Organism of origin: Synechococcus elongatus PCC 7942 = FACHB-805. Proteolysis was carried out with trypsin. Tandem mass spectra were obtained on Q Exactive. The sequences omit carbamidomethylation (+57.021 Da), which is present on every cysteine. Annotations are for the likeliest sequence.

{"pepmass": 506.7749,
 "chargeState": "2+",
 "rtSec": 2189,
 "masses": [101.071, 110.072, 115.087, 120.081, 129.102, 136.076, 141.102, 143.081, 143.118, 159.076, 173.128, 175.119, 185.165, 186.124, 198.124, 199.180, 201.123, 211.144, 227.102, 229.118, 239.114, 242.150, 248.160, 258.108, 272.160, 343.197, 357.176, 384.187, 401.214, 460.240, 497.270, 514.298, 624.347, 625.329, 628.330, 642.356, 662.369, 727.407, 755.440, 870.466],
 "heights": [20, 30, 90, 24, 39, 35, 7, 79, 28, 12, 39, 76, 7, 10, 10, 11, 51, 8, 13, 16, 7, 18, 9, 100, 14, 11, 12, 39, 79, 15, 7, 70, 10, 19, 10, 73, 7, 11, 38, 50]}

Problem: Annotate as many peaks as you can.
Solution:
- b3, 258.108
- a2, 115.087
- b2, 143.081
- y3, 401.214
- y1, 175.119
- y5, 642.356
- y4, 514.298
- internal DL-CO, 201.123
- y7, 870.466
- y3-NH3, 384.187
- y6, 755.440
- immonium Q, 101.071
- y5-NH3, 625.329
- internal LQ, 242.150
- internal DL, 229.118
- internal PE, 227.102
- internal DLQ, 357.176
- y5-H2O, 624.347
- internal LP, 211.144
- y4-NH3, 497.270

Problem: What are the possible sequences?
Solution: AADLQLPER
Confidence: near certain
Runners-up: none